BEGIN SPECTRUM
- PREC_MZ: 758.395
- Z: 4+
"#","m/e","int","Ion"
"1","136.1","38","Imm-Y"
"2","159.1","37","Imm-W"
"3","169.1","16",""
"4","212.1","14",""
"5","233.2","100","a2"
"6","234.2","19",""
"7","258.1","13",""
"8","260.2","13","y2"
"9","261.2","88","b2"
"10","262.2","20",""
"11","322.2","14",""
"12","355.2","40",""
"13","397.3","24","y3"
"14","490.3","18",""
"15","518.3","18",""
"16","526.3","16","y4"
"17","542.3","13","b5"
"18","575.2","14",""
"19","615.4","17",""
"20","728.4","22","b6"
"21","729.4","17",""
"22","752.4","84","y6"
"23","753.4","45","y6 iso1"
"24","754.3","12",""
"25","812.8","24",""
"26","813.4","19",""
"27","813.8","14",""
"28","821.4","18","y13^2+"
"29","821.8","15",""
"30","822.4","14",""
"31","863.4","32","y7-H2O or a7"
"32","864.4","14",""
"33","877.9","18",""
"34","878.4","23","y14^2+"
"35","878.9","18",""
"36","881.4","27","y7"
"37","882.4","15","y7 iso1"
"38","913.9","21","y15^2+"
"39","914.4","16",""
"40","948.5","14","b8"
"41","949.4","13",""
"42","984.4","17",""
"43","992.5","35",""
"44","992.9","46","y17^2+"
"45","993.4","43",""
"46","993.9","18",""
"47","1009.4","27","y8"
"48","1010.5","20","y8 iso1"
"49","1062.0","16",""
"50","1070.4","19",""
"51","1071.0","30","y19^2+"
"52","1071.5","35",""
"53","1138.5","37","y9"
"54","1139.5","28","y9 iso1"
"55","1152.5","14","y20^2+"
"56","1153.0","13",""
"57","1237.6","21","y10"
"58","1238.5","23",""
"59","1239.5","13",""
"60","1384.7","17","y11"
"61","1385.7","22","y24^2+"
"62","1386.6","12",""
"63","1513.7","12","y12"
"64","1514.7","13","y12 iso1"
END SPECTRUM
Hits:
1) FLLPAWYGVGTALQEFVEKEPEEHLK (prob. 99%)
Elemental formula: C144H212N32O40
Calculated mass: 3029.5539 Da
Matched intensity: 59%
Backbone bonds with an ion: 19 of 25
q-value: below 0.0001
Protein: Phosphoenolpyruvate carboxylase (ppc, Q117S5)
Protein positions: 868-893
Neutral mass: 3029.551 Da
Order not shown by the fragments: F1-L2, L3-A5, G10-T11, P21-E22, L25-K26

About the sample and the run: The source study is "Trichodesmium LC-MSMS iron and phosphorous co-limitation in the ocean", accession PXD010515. The origin of the sample is Trichodesmium erythraeum IMS101. Experimental condition: strain: IMS101. Protein digestion was performed with trypsin. What were the spectra measured on? Orbitrap Fusion. Expect fragment mass errors of up to 0.5 m/z.